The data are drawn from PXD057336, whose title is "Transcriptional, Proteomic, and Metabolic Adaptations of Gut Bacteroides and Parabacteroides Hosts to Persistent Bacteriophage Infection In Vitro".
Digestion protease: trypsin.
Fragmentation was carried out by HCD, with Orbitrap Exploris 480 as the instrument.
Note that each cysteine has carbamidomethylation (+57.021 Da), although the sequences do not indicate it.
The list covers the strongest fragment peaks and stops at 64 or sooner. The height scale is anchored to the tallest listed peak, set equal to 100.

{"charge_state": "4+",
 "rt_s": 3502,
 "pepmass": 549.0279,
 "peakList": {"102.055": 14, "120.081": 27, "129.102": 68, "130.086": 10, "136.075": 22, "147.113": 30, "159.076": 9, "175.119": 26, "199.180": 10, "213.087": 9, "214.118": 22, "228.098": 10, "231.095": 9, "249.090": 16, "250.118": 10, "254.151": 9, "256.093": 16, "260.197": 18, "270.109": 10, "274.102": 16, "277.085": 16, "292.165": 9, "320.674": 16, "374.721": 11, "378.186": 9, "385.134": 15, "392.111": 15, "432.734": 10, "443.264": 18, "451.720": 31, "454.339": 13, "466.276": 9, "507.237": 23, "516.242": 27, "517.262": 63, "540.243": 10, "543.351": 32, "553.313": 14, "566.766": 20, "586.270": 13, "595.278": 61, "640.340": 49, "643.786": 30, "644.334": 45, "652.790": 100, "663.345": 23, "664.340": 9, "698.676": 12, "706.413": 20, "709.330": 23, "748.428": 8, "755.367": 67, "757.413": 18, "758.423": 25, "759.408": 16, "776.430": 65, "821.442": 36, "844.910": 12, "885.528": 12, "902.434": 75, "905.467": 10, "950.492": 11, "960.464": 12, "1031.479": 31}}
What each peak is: y1 at 175.119, y3 at 466.276, y4 at 553.313, y5 at 640.340, y5^2 at 320.674, y6 at 755.367, y6^2 at 378.186, y7 at 902.434, y7^2 at 451.720, y8 at 1031.479, y8^2 at 516.242, y9^2 at 566.766, y10^2 at 595.278, y11^2 at 652.790, y12^2 at 709.330, y15^2 at 844.910, y18^3 at 698.676, b2 at 214.118, b6 at 663.345, b7 at 776.430, y8-18^2 at 507.237, y10-18^2 at 586.270, y11-18^2 at 643.786, b7-18 at 758.423, b7-17 at 759.408, int. GT at 159.076, int. TE-18 at 213.087, int. TE at 231.095, int. DGT-18 at 256.093, int. DGT at 274.102, int. YK at 292.165, imm(E) at 102.055, imm(F) at 120.081, imm(Y) at 136.075
Sequence: VNYKGTLIDGTEFDSSYKR
Est. probability: 99%
Mods: none | Elemental formula: C97H149N25O33 | Monoisotopic mass: 2192.0750 Da | Precursor error: +3.4 ppm | Bonds covered: 15 of 18 | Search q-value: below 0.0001 | Measured neutral mass: 2192.082 Da | Order not shown by the fragments: Y3-K4, G5-T6, Y17-K18
Likely also present: M(ox)EDYPSVLK [z=2] - y1 at 147.113, y2 at 260.197, b2 at 277.085, b3 at 392.111, y5 at 543.351, y6 at 706.413, y7 at 821.442